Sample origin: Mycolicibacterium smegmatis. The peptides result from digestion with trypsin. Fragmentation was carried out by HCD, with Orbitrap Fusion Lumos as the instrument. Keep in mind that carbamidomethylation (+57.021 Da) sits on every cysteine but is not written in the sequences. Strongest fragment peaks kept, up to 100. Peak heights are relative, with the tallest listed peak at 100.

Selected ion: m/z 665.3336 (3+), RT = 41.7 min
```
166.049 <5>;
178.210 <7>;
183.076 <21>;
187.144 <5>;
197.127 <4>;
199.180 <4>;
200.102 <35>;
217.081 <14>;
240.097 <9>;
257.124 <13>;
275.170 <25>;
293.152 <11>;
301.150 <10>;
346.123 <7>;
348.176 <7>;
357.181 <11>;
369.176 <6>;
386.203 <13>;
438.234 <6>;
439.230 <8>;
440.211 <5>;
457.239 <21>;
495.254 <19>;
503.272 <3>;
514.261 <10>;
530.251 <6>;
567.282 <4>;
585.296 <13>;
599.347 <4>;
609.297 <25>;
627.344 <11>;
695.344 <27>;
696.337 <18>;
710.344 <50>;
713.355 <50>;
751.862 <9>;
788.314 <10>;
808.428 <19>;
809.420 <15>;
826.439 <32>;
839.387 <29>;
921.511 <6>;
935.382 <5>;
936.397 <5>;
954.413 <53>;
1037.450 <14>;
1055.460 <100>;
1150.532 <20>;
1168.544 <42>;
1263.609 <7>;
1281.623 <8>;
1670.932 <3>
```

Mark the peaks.
275.17  y3 +GAK
438.23  y4 +Y
495.25  y5 +G
609.30  y6 +N
710.34  y7 +T
839.39  y8 +E
954.41  y9 +D
1055.46  y10 +T
1168.54  y11 +L
1281.62  y12 +I
200.10  b2 +AQ
301.15  b3 +T
457.24  b5 +GV
585.30  b6 +Q
713.36  b7 +Q
826.44  b8 +I
936.40  y9-H2O
1037.45  y10-H2O
1150.53  y11-H2O
1263.61  y12-H2O
183.08  b2-NH3
439.23  b5-H2O
440.21  b5-NH3
567.28  b6-H2O
695.34  b7-H2O
808.43  b8-H2O
921.51  b9-H2O
217.08  internal TD
257.12  internal QQ
346.12  internal TDE
386.20  internal QTGV

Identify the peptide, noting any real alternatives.
1. AQTGVQQILTDETNGYGAK | almost certain, 99%